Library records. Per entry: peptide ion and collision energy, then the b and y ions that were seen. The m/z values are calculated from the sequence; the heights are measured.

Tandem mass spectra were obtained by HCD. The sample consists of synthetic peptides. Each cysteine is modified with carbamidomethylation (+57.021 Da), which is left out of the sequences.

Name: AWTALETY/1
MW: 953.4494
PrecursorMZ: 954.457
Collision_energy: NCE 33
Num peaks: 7
182.081 28 y1
258.124 100 b2
283.129 43 y2
359.171 99 b3
430.208 53 b4
543.293 26 b5
672.335 22 b6

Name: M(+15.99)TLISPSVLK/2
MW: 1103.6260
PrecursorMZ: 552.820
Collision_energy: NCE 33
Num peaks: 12
147.113 12 y1
249.090 73 b2
260.197 17 y2
359.265 5 y3
362.174 34 b3
446.297 4 y4
475.258 1 b4
543.350 59 y5
630.382 100 y6
743.466 90 y7
856.550 59 y8
957.598 17 y9

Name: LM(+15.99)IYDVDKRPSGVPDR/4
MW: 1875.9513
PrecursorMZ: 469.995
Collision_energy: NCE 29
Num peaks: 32
175.119 32 y1
194.103 32 y3 2+
261.127 39 b2
290.146 6 y2
337.861 4 y9 3+
364.190 2 y7 2+
374.211 9 b3
376.204 4 y10 3+
387.199 67 y3
409.226 31 y11 3+
442.241 8 y8 2+
447.569 7 y12 3+
464.571 2 b12 3+
486.267 1 y4
497.594 1 b13 3+
501.923 44 y13 3+
506.288 78 y9 2+
537.274 3 b4
539.618 100 y14 3+
543.289 5 y5
563.802 52 y10 2+
568.287 5 b15 3+
588.630 77 y15 3+
613.336 24 y11 2+
630.321 2 y6
652.301 10 b5
670.849 80 y12 2+
696.353 6 b12 2+
727.373 7 y7
745.887 3 b13 2+
752.381 88 y13 2+
808.923 4 y14 2+

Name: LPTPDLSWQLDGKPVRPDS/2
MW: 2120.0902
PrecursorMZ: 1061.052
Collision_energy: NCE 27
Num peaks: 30
211.144 12 b2
312.192 13 b3
318.130 2 y3
474.231 7 y4
524.271 15 b5
637.356 9 b6
670.352 51 y6
724.388 4 b7
742.878 2 y13 2+
798.447 3 y7
799.420 12 y14 2+
855.468 47 y8
902.491 18 b16 2+
905.460 100 y16 2+
910.467 3 b8
955.984 29 y17 2+
970.495 12 y9
1004.510 42 y18 2+
1008.531 54 b18 2+
1038.526 8 b9
1083.579 11 y10
1151.609 4 b10
1211.638 9 y11
1266.636 25 b11
1397.717 9 y12
1451.753 11 b13
1484.749 11 y13
1597.833 5 y14
1809.913 7 y16
1910.961 3 y17

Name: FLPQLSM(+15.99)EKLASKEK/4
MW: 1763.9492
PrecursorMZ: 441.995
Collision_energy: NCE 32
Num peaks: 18
147.113 37 y1
261.160 100 b2
276.155 12 y2
338.205 6 y6 2+
402.253 4 y7 2+
427.236 5 y11 3+
491.282 19 y4
497.274 4 b13 3+
502.273 65 y13 3+
540.292 9 y9 2+
562.320 39 y5
583.808 20 y10 2+
599.355 10 b5
640.350 26 y11 2+
675.404 32 y6
704.379 15 y12 2+
803.499 6 y7
932.541 6 y8

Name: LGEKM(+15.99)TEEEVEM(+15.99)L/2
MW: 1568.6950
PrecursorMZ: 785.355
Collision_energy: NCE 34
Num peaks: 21
132.102 7 y1
171.113 9 b2
279.137 100 y2
300.155 11 b3
403.192 5 b7 2+
408.180 17 y3
428.250 12 b4
467.713 17 b8 2+
507.248 3 y4
532.234 45 b9 2+
575.286 17 b5
581.768 8 b10 2+
646.290 7 b11 2+
676.333 9 b6
700.302 5 y11 2+
765.333 2 y6
805.376 20 b7
934.419 24 b8
1063.461 49 b9
1162.530 19 b10
1291.572 10 b11

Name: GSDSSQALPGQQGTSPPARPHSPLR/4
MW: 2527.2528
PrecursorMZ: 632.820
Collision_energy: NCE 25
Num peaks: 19
347.120 3 b4
376.553 2 y10 3+
434.152 1 b5
500.939 2 y14 3+
515.799 2 y9 2+
562.210 3 b6
564.325 18 y10 2+
594.983 100 y17 3+
607.841 12 y11 2+
632.678 26 y18 3+
658.365 7 y12 2+
686.876 29 y13 2+
699.043 2 y20 3+
746.332 14 b8
750.905 13 y14 2+
843.445 2 y16 2+
891.972 15 y17 2+
984.032 1 y19 2+
1028.464 2 b11

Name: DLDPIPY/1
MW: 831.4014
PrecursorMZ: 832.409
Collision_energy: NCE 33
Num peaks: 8
182.081 1 y1
229.118 6 b2
279.134 100 y2
344.145 22 b3
392.218 3 y3
441.198 36 b4
489.271 5 y4
554.282 8 b5

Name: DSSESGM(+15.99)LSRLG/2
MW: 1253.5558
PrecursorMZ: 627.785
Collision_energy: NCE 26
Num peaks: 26
189.123 16 y2
203.066 23 b2
290.098 8 b3
345.224 30 y3
346.692 1 y6 2+
375.202 2 y7 2+
418.718 8 y8 2+
419.141 13 b4
432.257 56 y4
483.240 6 y9 2+
506.173 11 b5
526.756 28 y10 2+
533.727 15 b10 2+
545.341 37 y5
563.194 2 b6
570.272 3 y11 2+
590.269 7 b11 2+
692.376 14 y6
710.230 6 b7
749.397 61 y7
823.314 5 b8
836.429 100 y8
910.346 3 b9
965.472 22 y9
1052.504 18 y10
1066.447 13 b10

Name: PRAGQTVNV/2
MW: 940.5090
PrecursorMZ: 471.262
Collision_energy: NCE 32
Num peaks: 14
118.086 18 y1
232.129 57 y2
254.161 12 b2
255.643 10 b5 2+
306.167 18 b6 2+
325.198 2 b3
355.701 5 b7 2+
382.220 5 b4
412.722 8 b8 2+
510.278 37 b5
611.326 100 b6
710.394 88 b7
824.437 31 b8
844.464 2 y8

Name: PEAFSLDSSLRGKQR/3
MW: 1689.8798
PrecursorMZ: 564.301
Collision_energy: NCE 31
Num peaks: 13
175.119 7 y1
227.103 40 b2
298.140 20 b3
445.208 3 b4
466.275 32 y8 2+
488.294 2 y4
523.789 6 y9 2+
580.331 9 y10 2+
623.847 34 y11 2+
697.381 36 y12 2+
732.900 100 y13 2+
760.351 1 b7
797.421 50 y14 2+

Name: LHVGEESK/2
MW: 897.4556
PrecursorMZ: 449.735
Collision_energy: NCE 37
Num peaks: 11
147.113 22 y1
234.145 35 y2
251.150 100 b2
350.219 18 b3
363.187 21 y3
393.193 34 y7 2+
492.230 7 y4
536.283 4 b5
549.251 45 y5
648.320 47 y6
785.379 4 y7

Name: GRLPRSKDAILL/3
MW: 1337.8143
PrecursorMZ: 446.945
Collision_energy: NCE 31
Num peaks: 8
132.102 18 y1
214.130 2 b2
245.186 14 y2
398.251 2 b7 2+
455.764 36 b8 2+
491.283 41 b9 2+
547.825 100 b10 2+
604.367 40 b11 2+

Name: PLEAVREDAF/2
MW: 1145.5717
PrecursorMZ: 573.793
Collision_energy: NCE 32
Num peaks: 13
166.086 29 y1
211.144 35 b2
237.123 6 y2
340.187 14 b3
455.735 11 b8 2+
491.254 8 b9 2+
637.294 8 y5
736.362 15 y6
807.400 36 y7
910.463 12 b8
936.442 100 y8
981.500 8 b9
1049.526 52 y9